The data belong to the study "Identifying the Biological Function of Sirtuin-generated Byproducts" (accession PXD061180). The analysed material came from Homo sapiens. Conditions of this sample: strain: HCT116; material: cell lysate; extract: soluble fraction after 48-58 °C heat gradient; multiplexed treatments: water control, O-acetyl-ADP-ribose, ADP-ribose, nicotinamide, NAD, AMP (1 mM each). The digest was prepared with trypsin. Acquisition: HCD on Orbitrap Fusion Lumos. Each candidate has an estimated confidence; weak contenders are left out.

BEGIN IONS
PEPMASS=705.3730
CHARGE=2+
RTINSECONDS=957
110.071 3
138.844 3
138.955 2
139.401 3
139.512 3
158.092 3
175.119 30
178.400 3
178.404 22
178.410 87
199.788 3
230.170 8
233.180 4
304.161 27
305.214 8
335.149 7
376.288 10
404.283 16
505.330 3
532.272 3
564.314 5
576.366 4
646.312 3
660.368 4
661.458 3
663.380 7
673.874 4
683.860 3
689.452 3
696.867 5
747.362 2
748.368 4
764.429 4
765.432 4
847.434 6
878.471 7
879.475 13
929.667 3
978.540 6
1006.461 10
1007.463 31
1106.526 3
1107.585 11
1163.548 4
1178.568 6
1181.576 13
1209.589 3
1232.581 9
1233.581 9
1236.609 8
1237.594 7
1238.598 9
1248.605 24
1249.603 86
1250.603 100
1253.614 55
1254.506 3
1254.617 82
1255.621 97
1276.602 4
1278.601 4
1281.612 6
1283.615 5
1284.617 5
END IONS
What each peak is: y1-NH3 (158.092), y1 (175.119), y2 (304.161), tag ion (305.214), a1 (376.288), b1 (404.283), y4 (532.272), b2 (564.314), y5 (646.312), b3 (663.380), y6 (747.362), b4 (764.429), b5 (878.471), y8 (1006.461)
Assignment: [TMTpro]-VC[Carbamidomethyl]VTNVEER
Estimated confidence: probable
Modifications: a TMTpro tag on the N-terminus and carbamidomethylation on C2
Monoisotopic mass: 1408.7305 Da
Precursor mass error: +0.7 ppm
Backbone bonds with an ion: 7 of 8
Source protein: Rho GTPase-activating protein 29 (ARHGAP29, Q52LW3)
Residues: 391-399
Precursor neutral mass: 1408.731 Da
Residues whose order the peaks leave open: V6-E7